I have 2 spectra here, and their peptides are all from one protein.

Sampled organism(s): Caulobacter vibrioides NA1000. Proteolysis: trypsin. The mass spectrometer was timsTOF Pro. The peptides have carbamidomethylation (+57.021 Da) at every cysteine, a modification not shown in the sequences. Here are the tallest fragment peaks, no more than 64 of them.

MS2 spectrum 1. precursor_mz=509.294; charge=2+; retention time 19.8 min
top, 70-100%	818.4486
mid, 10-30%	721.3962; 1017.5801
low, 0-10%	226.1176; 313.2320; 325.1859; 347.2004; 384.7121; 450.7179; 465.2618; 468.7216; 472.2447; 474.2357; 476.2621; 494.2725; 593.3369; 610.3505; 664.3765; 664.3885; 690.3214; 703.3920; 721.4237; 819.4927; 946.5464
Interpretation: AKPGAVFTAR
Confidence: 99%
Peaks accounted for:
818.45  y8
721.40  y7
1017.58  parent
494.27  y4
946.55  y9
593.34  y5
664.38  y6
226.12  int(PGA)
347.20  y3
325.19  int(PGAV)
476.26  y4-H2O
465.26  y9-NH3 2+
703.39  y7-H2O

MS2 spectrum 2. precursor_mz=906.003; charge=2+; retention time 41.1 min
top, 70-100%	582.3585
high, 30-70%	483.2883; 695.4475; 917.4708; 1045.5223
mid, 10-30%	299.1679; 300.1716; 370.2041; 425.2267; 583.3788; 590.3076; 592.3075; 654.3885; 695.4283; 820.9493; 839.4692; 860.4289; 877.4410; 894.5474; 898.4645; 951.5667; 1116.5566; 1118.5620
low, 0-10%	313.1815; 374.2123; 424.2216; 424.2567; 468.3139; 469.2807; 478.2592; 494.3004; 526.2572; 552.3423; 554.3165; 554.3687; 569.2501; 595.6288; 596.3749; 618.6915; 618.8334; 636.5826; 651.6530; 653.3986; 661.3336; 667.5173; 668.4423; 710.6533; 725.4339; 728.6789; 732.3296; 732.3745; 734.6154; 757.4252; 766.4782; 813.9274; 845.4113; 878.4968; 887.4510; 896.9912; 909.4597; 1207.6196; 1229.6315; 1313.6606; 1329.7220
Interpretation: VAQIAVLAQGQAANGLMR
Confidence: 99%
Peaks accounted for:
582.36  b6
483.29  b5
695.45  b7
917.47  y9
1045.52  y10
894.55  b9
299.17  b3
951.57  b10
820.95  y16 2+
860.43  y8
1116.56  y11
590.31  y5
766.48  b8
1229.63  y12
732.37  y7
661.33  y6
554.37  a6
896.99  parent-H2O 2+

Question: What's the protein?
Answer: Parvulin-like PPIase (CCNA_01971, A0A0H3C975).

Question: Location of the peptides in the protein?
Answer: AKPGAVFTAR (557-566), VAQIAVLAQGQAANGLMR (590-607).

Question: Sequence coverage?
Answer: 28 out of 654 residues (4%).